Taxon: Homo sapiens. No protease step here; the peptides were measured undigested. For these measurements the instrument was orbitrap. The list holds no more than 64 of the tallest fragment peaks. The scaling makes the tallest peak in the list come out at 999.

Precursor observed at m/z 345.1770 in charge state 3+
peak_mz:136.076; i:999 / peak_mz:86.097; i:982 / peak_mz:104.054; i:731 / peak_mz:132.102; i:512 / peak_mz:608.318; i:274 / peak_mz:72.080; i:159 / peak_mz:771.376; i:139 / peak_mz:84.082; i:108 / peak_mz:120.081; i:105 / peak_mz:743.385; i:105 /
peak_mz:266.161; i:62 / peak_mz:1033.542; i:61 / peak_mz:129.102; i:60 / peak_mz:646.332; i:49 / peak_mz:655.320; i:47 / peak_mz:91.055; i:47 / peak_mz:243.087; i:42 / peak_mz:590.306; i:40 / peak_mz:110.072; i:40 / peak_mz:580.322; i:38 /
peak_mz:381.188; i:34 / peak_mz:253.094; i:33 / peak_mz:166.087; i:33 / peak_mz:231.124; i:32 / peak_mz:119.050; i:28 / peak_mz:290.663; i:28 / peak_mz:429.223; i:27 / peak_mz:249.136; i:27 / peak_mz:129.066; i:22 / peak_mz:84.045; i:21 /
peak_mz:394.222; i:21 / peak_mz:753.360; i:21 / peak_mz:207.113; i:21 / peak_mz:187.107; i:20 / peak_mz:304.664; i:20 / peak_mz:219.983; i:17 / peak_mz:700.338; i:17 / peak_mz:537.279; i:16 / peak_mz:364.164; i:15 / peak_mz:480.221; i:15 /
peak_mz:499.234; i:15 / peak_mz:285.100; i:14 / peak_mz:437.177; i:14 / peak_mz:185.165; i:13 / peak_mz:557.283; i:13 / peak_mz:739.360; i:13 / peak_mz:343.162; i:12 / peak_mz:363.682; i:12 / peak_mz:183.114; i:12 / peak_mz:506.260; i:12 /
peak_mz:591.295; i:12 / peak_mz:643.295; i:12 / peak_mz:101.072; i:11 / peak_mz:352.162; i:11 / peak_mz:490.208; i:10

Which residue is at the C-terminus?
The residue is leucine or isoleucine (L/I).

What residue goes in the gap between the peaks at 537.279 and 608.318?
Difference 71.039, in line with alanine (A) (residue mass 71.037).

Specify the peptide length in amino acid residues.
Residue count: 9.

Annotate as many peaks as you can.
132.102 → y1
266.161 → b2
381.188 → b3
537.279 → b5
608.318 → b6
304.664 → b6²⁺
771.376 → b7
249.136 → b2-NH3
364.164 → b3-NH3
590.306 → b6-H2O
591.295 → b6-NH3
753.360 → b7-H2O
580.322 → a6
743.385 → a7
101.072 → internal-GA-CO
129.066 → internal-GA
253.094 → internal-HD
343.162 → internal-DVGA
352.162 → internal-HDV
72.080 → V immonium
84.082 → K-NH3 immonium
86.097 → L/I immonium
104.054 → M immonium
110.072 → H immonium
136.076 → Y immonium

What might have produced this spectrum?
1) KHDVGAYML | 0.99

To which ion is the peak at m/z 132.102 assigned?
For m/z 132.102, the assignment is y1: the last residue (L), charge 1+.

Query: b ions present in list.
b2, b3, b5, b6 and b7.

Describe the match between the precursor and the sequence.
Error in ppm: +2.8 (calculated m/z 345.1760).